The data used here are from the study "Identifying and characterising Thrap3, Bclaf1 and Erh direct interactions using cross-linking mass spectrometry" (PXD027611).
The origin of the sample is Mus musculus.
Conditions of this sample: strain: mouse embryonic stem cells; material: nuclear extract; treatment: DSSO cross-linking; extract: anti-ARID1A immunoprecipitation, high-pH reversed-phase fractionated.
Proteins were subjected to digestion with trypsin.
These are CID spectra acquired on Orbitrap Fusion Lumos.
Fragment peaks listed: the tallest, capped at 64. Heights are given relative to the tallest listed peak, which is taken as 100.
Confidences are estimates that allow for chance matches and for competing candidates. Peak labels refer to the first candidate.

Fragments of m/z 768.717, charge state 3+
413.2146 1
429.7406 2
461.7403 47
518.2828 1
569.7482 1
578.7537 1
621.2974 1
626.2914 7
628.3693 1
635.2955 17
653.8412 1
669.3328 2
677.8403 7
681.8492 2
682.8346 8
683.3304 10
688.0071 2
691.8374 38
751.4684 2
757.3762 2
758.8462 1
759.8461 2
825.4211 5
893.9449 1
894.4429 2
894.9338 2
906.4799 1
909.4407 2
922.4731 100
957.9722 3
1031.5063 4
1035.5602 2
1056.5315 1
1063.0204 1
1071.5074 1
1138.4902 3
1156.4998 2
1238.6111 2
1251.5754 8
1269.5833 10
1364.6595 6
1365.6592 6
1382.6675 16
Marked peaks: 825.4211 is y7, 413.2146 is y7 2+, 922.4731 is y8 +P, 461.7403 is y8 2+, 1035.5602 is y9 +I, 518.2828 is y9 2+, 893.9449 is y15 2+, 957.9722 is y16 2+ +Q, 1031.5063 is y17 2+ +F, 688.0071 is y17 3+, 1156.4998 is b9, 1269.5833 is b10 +L, 1382.6675 is b11 +I, 429.7406 is y8-CH4SO 2+, 1138.4902 is b9-H2O, 1251.5754 is b10-H2O, 1364.6595 is b11-H2O, 894.4429 is y15 2+ 13C, 1365.6592 is b11-H2O 13C
Possible sequences: {"ELFQEMNIELIPPYM[+15.9949]IASK and a sodium ion in place of a proton (+21.982 Da), position not fixed by the fragments": 0.40}
Observed mass: 2303.129 Da